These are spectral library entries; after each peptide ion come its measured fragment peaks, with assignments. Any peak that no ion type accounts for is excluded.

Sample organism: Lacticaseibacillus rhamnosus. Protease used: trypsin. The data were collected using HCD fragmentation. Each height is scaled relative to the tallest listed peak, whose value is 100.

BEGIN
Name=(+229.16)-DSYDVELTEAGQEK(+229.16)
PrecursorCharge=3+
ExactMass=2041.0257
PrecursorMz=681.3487
[197.129, 19] LT-H2O internal
[215.139, 4] LT internal
[229.117, 5] VE internal
[230.170, 23] intact tag
[231.097, 12] TE internal
[257.125, 4] AGQ internal
[302.135, 6] TEA internal
[308.187, 10] y3-H2O++
[337.189, 10] y4-NH3++
[376.276, 47] y1
[505.319, 44] y2
[595.296, 4] b3
[616.352, 12] y3-NH3
[633.377, 18] y3
[673.372, 11] y4-NH3
[690.399, 73] y4
[710.319, 68] b4
[761.440, 47] y5
[781.393, 5] a5
[809.388, 64] b5
[873.455, 4] y6-NH3
[890.478, 11] y6
[920.424, 4] b6-H2O
[938.430, 100] b6
[973.521, 5] y7-H2O
[991.523, 9] y7
[1051.513, 20] b7
[1134.557, 8] b8-H2O
END
Match probability: 0.99

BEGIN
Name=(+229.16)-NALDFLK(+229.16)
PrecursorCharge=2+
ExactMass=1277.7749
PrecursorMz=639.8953
[230.170, 100] intact tag
[344.212, 30] b1
[376.276, 54] y1
[415.251, 34] b2
[528.333, 24] b3
[631.382, 24] precursor-NH3++
[636.430, 63] y3
[643.363, 58] b4
[751.456, 22] y4
[790.435, 24] b5
[864.540, 36] y5
[903.509, 34] b6
[935.575, 24] y6
END
Match probability: 0.99

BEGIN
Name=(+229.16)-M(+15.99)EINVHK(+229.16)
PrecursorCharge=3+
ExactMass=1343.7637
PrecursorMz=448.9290
[110.071, 79] imm H
[230.170, 69] intact tag
[257.171, 96] y2++
[306.706, 12] y3++
[376.276, 99] y1
[427.596, 91] precursor-CH4SO+++
[442.250, 20] b2-CH4SO
[478.252, 9] a2
[506.249, 14] b2
[513.334, 100] y2
[555.336, 25] b3-CH4SO
[669.376, 57] b4-CH4SO
[733.377, 28] b4
[768.444, 24] b5-CH4SO
[832.446, 15] b5
END
Match probability: 0.95

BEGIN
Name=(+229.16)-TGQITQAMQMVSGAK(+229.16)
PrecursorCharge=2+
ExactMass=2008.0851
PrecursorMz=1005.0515
[230.170, 100] intact tag
[303.223, 10] a1
[331.218, 31] b1
[376.276, 65] y1
[388.241, 18] b2
[447.313, 20] y2
[488.303, 19] a3
[504.335, 44] y3
[516.298, 79] b3
[591.366, 86] y4
[601.387, 28] a4
[629.382, 53] b4
[690.435, 44] y5
[702.436, 7] a5
[730.430, 35] b5
[821.474, 31] y6
[830.494, 11] a6
[858.489, 46] b6
[901.537, 6] a7
[929.528, 39] b7
[949.535, 29] y7
[996.048, 30] precursor-H2O++
[996.545, 64] precursor-NH3++
[1060.569, 33] b8
[1080.575, 36] y8
[1151.611, 33] y9
[1188.626, 32] b9
[1279.666, 18] y10
[1319.663, 32] b10
[1380.719, 41] y11
[1418.737, 26] b11
[1493.795, 14] y12
[1505.772, 11] b12
[1506.774, 13] b12 13C
[1633.814, 11] b14
[1678.884, 11] y14
END
Match probability: 0.99